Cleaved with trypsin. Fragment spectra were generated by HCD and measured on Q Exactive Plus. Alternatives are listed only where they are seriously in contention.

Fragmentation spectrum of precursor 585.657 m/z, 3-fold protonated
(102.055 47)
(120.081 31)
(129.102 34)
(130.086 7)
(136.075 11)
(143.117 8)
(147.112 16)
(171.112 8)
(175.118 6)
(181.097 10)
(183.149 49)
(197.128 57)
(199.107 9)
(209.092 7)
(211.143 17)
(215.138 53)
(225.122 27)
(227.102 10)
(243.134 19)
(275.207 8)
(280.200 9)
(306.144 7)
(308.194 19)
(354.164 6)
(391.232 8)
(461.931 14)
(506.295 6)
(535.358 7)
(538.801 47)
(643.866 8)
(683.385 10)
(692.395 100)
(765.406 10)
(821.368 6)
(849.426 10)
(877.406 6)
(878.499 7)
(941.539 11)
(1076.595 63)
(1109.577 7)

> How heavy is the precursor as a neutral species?
1753.949 Da = 3 × (m/z − 1.00728).

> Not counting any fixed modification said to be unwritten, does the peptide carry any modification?
Modifications to report: none.

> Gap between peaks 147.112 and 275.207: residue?
The distance between the peaks is 128.095, which fits the residue mass of lysine (K), 128.095.

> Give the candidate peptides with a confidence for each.
  ELEPPIPTLDDLFKK, probability 0.99

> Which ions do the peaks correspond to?
| m/z | ion |
|---|---|
| 102.055 | a1 |
| 120.081 | imm F |
| 129.102 | y1-H2O |
| 130.086 | y1-NH3 |
| 147.112 | y1 |
| 171.112 | int. PT-CO |
| 181.097 | int. PT-H2O |
| 183.149 | int. PI-CO |
| 199.107 | int. PT |
| 209.092 | int. EP-H2O |
| 211.143 | int. PI |
| 215.138 | a2 |
| 225.122 | b2-H2O |
| 227.102 | int. EP |
| 243.134 | b2 |
| 275.207 | y2 |
| 308.194 | int. PPI |
| 354.164 | b3-H2O |
| 461.931 | y12+++ |
| 506.295 | int. PPIPT |
| 535.358 | y4 |
| 538.801 | y9++ |
| 643.866 | y11++ |
| 683.385 | y12-H2O++ |
| 692.395 | y12++ |
| 765.406 | y6 |
| 878.499 | y7 |
| 1076.595 | y9 |